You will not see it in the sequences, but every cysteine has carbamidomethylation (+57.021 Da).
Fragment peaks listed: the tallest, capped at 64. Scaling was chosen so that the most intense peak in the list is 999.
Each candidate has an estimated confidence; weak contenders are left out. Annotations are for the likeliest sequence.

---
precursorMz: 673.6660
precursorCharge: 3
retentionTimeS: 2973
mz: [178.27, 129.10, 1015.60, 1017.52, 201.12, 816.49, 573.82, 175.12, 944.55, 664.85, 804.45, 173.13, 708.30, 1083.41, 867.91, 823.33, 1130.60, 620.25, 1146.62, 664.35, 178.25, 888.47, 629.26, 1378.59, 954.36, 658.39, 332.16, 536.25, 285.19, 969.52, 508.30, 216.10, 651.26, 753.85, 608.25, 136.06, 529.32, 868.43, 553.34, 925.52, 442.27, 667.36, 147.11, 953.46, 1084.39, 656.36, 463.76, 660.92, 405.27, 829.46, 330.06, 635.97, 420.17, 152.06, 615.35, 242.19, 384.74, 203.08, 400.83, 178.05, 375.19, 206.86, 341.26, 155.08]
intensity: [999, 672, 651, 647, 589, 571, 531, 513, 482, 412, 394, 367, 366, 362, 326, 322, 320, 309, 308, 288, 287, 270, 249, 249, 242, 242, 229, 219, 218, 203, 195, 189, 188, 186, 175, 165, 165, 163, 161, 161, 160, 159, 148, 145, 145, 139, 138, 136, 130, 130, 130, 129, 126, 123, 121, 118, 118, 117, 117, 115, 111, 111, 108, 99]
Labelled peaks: y1 175.12 | b2 285.19 | y4 536.25 | y16+++ 635.97 | b11++ 656.36 | y6 708.30 | y13++ 753.85 | y7 823.33 | y15++ 867.91 | y16++ 953.46 | y8 954.36 | y9 1083.41 | y12 1378.59
Top candidate: IK[Carbamyl]VEKPVVEMDGDEMTR
P(correct): 0.60
Other possibilities: [Carbamyl]-IKVEKPVVEMDGDEMTR (0.30)
Protein: Isocitrate dehydrogenase [NADP], mitochondrial (Idh2, P54071)
Protein positions: 44-60
Species: Mus musculus
Precursor neutral mass: 2017.976 Da

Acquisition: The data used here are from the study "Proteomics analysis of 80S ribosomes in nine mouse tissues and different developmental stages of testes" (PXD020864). This sample is of Mus musculus origin. Recorded for this sample: material: kidney; time: adult; extract: 80S ribosome (monosome) proteins. Protein cleavage by trypsin. Instrument: Orbitrap Fusion Lumos; fragmentation: HCD.